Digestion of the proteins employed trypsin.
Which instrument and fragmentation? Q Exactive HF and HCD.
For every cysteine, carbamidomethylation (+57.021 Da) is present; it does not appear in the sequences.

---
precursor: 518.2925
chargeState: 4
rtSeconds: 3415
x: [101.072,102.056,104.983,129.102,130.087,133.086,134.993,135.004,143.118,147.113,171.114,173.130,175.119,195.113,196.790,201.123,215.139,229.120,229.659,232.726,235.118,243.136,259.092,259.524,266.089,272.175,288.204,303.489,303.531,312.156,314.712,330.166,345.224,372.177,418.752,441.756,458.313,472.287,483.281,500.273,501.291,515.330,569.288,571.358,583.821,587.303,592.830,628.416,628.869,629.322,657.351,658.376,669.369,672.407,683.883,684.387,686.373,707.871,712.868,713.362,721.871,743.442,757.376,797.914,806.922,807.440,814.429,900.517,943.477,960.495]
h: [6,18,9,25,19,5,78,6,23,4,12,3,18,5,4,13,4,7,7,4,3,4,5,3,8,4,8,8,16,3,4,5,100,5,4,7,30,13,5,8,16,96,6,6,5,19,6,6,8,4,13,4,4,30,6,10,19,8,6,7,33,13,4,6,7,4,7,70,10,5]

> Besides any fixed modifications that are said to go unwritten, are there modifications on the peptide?
No modifications to list.

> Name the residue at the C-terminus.
Arginine [R].

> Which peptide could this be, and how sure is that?
  KSLEEVQEKLEELGLGLR - confident, 99%

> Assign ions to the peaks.
101.072 immonium Q, 102.056 immonium E, 143.118 internal-LG-CO, 171.114 internal-LG, 173.130 internal-SL-CO, 175.119 y1+, 201.123 internal-SL, 215.139 internal-LE-CO, 229.120 internal-EV, 229.659 y4++, 243.136 internal-LE, 259.092 internal-EE, 288.204 y2+, 312.156 internal-SLE-H2O, 314.712 y6++, 330.166 internal-SLE, 345.224 y3+, 372.177 internal-LEE, 458.313 y4+, 500.273 internal-EKLE, 515.330 y5+, 569.288 b5-H2O+, 583.821 b10-H2O++, 587.303 b5+, 592.830 b10++, 628.416 y6+, 628.869 y11++, 657.351 b11++, 658.376 a6+, 683.883 y12-H2O++, 684.387 y12-NH3++, 686.373 b6+, 712.868 b12-H2O++, 713.362 b12-NH3++, 721.871 b12++, 797.914 b14-H2O++, 806.922 b14++, 814.429 b7+, 943.477 b8+

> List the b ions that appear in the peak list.
b5, b6, b7, b8, b10, b11, b12 and b14.